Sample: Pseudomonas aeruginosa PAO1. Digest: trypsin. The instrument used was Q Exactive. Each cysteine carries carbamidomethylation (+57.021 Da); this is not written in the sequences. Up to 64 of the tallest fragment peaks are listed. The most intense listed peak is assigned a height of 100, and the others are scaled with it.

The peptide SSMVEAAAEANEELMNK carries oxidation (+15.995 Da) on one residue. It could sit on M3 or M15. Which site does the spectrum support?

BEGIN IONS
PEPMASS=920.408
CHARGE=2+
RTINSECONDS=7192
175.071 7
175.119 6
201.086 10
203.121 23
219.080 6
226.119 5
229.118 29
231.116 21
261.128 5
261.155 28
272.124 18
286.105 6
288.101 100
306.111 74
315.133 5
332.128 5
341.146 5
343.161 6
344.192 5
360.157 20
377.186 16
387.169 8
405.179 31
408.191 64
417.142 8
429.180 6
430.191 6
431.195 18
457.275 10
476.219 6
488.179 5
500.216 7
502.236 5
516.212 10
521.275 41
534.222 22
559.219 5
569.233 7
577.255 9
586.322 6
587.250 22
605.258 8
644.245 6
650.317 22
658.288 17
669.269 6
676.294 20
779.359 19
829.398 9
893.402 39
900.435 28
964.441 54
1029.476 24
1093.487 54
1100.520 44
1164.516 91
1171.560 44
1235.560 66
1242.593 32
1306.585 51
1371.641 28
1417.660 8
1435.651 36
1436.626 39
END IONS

Ion(s) b3 at 306.111, y10 at 1164.516 and y11 at 1235.560: match for M15, no match for M3. The peptide is SSMVEAAAEANEELM[+15.9949]NK, with the modification on M15.

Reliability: secure, 99%
Ion assignments: {"261.155": "y2", "408.191": "y3", "521.275": "y4", "650.317": "y5", "779.359": "y6", "893.402": "y7", "964.441": "y8", "1093.487": "y9", "1164.516": "y10", "1235.560": "y11", "1306.585": "y12", "175.071": "b2", "306.111": "b3", "405.179": "b4", "534.222": "b5", "605.258": "b6", "676.294": "b7", "344.192": "y3-CH4SO", "457.275": "y4-CH4SO", "586.322": "y5-CH4SO", "829.398": "y7-CH4SO", "900.435": "y8-CH4SO", "1029.476": "y9-CH4SO", "1100.520": "y10-CH4SO", "1171.560": "y11-CH4SO", "1242.593": "y12-CH4SO", "1371.641": "y13-CH4SO", "288.101": "b3-H2O", "387.169": "b4-H2O", "516.212": "b5-H2O", "587.250": "b6-H2O", "658.288": "b7-H2O", "377.186": "a4", "201.086": "internal EA", "203.121": "internal MV-CO", "219.080": "internal SM", "229.118": "internal VE", "231.116": "internal MV", "261.128": "internal LM[+15.9949]", "272.124": "internal EAA", "343.161": "internal EAAA", "360.157": "internal MVE", "431.195": "internal MVEA"}